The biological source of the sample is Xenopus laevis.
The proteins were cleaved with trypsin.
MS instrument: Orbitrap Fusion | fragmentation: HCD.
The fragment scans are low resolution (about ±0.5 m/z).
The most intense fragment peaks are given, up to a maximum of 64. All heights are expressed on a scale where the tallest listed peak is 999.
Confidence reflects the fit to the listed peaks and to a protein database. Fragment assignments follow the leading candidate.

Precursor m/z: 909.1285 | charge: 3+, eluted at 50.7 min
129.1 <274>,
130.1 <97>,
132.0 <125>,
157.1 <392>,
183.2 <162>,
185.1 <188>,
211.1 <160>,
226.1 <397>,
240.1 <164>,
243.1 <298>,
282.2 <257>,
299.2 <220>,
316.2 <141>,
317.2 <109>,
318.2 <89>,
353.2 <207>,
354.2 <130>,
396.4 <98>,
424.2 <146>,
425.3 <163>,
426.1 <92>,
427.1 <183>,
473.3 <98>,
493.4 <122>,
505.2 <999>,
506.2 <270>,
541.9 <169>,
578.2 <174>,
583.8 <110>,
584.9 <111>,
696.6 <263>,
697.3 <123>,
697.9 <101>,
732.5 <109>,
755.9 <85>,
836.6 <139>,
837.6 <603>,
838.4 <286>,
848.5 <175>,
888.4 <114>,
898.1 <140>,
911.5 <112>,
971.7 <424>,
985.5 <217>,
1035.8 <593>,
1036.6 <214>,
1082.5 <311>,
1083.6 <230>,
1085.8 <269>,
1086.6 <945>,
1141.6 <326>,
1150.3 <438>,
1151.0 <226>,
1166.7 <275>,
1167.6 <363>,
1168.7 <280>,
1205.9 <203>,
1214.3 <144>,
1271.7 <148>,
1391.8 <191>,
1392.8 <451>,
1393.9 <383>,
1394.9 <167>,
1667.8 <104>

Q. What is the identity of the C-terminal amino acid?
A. Lysine (K).

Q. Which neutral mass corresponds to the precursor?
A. From (m/z − 1.00728) × 3 we get 2724.364 Da.

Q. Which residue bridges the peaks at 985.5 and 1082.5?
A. A residue mass of 97.1, that of proline (P), matches the observed gap of 97.0.

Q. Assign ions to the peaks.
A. y4 at 505.2 | y7++ +NGD at 396.4 | y8 +P at 888.4 | y9 +P at 985.5 | y9++ at 493.4 | y10 +P at 1082.5 | y10++ at 541.9 | y15++ at 848.5 | y16++ +V at 898.1 | y17++ +F at 971.7 | y19++ +GA at 1035.8 | y21++ +QT at 1150.3 | y22++ +Q at 1214.3 | b2 +AI at 185.1 | b3 +N at 299.2 | b4 +Q at 427.1 | y1-H2O at 129.1 | b3-NH3 at 282.2 | a2 at 157.1 | y4 iso1 at 506.2 | y10 iso1 at 1083.6

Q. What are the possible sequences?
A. AINQQTGAFVEISRQPPPNGDPNFK (0.99)